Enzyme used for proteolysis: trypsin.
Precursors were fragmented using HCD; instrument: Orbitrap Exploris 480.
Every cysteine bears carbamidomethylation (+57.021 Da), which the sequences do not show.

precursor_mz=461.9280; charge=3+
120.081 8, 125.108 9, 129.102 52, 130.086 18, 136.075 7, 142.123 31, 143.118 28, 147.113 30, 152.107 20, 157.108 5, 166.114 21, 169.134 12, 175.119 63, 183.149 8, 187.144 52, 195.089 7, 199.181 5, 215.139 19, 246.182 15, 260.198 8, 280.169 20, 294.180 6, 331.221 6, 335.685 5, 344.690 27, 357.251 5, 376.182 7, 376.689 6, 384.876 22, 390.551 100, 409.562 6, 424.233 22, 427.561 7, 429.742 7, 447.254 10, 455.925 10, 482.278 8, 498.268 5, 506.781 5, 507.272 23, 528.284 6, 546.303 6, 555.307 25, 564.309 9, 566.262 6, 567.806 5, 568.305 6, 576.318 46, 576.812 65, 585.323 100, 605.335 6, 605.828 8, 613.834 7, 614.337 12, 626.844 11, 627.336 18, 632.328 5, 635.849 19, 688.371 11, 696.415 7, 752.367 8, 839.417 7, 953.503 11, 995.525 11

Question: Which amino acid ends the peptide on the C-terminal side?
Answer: R, arginine.

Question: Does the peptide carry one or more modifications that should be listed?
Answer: Modifications to report: none.

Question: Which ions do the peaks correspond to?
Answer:
175.119	y1 +R
331.221	y2 +R
166.114	y2(2+)
280.169	y4(2+) +VE
688.371	y5 +E
344.690	y5(2+)
585.323	y9(2+)
390.551	y9(3+)
635.849	y10(2+) +T
424.233	y10(3+)
215.139	b2 +LT
605.335	b10(2+)
157.108	y1-H2O
335.685	y5-H2O(2+)
528.284	y8-NH3(2+)
576.318	y9-H2O(2+)
576.812	y9-NH3(2+)
626.844	y10-H2O(2+)
627.336	y10-NH3(2+)
294.180	b3-H2O
187.144	a2
455.925	p-H2O(3+)

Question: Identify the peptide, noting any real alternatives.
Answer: LTPIRDEVERR
Assignment confidence: 99%
Alternative assignments: n/a